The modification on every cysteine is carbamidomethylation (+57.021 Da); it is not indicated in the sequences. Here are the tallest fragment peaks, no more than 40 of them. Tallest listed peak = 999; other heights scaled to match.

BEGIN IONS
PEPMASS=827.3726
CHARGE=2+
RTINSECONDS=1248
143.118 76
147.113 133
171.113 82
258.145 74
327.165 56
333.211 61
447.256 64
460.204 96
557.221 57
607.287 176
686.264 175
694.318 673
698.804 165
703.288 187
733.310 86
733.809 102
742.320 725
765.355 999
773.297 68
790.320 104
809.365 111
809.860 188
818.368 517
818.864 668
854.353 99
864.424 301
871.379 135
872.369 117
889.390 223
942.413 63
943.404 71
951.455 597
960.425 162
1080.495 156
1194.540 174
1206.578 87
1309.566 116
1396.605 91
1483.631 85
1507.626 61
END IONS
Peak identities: a(2) 143.118, y(1) 147.113, b(2) 171.113, b(3) 258.145, b(4)-H2O 327.165, y(3) 333.211, y(4) 447.256, b(5) 460.204, b(6)-NH3 557.221, y(5) 607.287, b(7)-NH3 686.264, y(6) 694.318, y(13)²⁺ 698.804, b(7) 703.288, y(14)-H2O²⁺ 733.310, y(14)-NH3²⁺ 733.809, y(14)²⁺ 742.320, y(7) 765.355, b(8)-NH3 773.297, b(8) 790.320, parent-H2O²⁺ 818.368, parent-NH3²⁺ 818.864, y(8) 864.424, b(9)-H2O 871.379, b(9)-NH3 872.369, b(9) 889.390, b(10)-H2O 942.413, b(10)-NH3 943.404, y(9) 951.455, b(10) 960.425, y(10) 1080.495, y(11) 1194.540, y(12) 1309.566, y(13) 1396.605, y(14) 1483.631, b(15) 1507.626
Candidate: GISSDNESVASCNSVK
Reliability: near certain, 99%
Calculated mass: 1652.7312 Da; Intensity explained: 94%; Bonds covered: 13 of 15; Measured neutral mass: 1652.731 Da

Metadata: Experimental condition: run type: standard. The method of fragmentation was HCD. The peptides are synthetic standards.